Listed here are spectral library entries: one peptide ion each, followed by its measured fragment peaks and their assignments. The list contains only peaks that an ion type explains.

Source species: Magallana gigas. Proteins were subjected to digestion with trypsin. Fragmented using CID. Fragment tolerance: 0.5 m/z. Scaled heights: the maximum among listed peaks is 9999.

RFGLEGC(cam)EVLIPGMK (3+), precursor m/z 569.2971
(379.40,842) y7++
(410.82,939) b7++
(432.25,3618) y4
(475.39,2047) b8++
(524.85,9999) b9++
(545.33,4099) y5
(546.37,1383) y5 M+1
(581.48,4724) b10++
(638.02,6708) b11++
(658.39,5170) y6
(659.40,1273) y6 M+1
(757.42,1138) y7
(780.59,907) b14++
(949.40,896) b8
Match confidence: 0.99

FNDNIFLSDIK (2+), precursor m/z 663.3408
(260.24,1084) y2
(262.21,829) b2
(375.30,876) y3
(462.31,3347) y4
(474.22,561) b4-NH3
(575.37,2419) y5
(576.37,1101) y5 M+1
(587.25,2206) b5-NH3
(588.28,704) b5-NH3 M+1
(604.31,2812) b5
(605.34,736) b5 M+1
(654.59,3784) prec-H2O++
(722.46,9999) y6
(723.45,3008) y6 M+1
(751.41,696) b6
(835.51,1429) y7
(847.41,1276) b7-NH3
(864.50,799) b7
(949.54,1339) y8
(1064.52,3383) y9
(1065.52,1736) y9 M+1
(1179.55,575) b10
Match confidence: 0.99